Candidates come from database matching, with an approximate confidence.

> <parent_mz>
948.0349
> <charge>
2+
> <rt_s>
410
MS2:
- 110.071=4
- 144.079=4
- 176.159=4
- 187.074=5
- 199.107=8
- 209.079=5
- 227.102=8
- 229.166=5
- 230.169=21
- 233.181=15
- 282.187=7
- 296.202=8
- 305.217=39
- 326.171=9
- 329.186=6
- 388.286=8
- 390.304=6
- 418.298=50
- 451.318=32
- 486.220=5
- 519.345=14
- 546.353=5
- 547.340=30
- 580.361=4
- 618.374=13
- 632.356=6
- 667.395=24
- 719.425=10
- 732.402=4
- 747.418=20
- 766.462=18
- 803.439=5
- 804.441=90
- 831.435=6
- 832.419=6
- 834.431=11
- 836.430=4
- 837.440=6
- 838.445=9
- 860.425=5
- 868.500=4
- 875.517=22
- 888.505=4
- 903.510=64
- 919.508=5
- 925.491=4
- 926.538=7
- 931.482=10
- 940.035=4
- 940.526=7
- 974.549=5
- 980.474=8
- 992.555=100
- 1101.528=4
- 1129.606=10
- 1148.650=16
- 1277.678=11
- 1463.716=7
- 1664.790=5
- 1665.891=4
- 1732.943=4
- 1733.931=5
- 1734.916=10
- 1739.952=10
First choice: [+304.2071]-LEAEGVPEVSEK[+304.2071]
Probability: 99%
Alternative assignments: nothing close
Molecular formula: C71[13C]14H141N15[15N]4O28
Monoisotopic mass: 1894.0545 Da
Mass error: +0.4 ppm
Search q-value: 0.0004
Source protein: Glutaredoxin-3 (GLRX3, O76003)
Protein positions: 68-79
Protein's organism: Homo sapiens
Peak annotations:
m/z 451.318: y1
m/z 580.361: y2
m/z 667.395: y3
m/z 766.462: y4
m/z 992.555: y6
m/z 1148.650: y8
m/z 1277.678: y9
m/z 418.298: b1
m/z 547.340: b2
m/z 618.374: b3
m/z 747.418: b4
m/z 804.441: b5
m/z 903.510: b6
m/z 1129.606: b8
m/z 974.549: y6-H2O
m/z 390.304: a1
m/z 519.345: a2
m/z 719.425: a4
m/z 875.517: a6
m/z 199.107: internal-PE-CO
m/z 227.102: internal-PE
m/z 326.171: internal-VPE

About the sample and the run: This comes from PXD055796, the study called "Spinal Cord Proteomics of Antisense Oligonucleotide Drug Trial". Sample: Homo sapiens. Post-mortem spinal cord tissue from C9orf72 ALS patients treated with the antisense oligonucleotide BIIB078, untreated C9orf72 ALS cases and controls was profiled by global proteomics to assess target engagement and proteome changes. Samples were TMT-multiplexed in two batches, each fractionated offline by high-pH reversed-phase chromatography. Experimental condition: run type: fraction series; material: spinal cord tissue; extract: high-pH reversed-phase peptide fraction; fraction: 54. The peptides result from digestion with trypsin. How were the spectra acquired? On Orbitrap Astral, using HCD.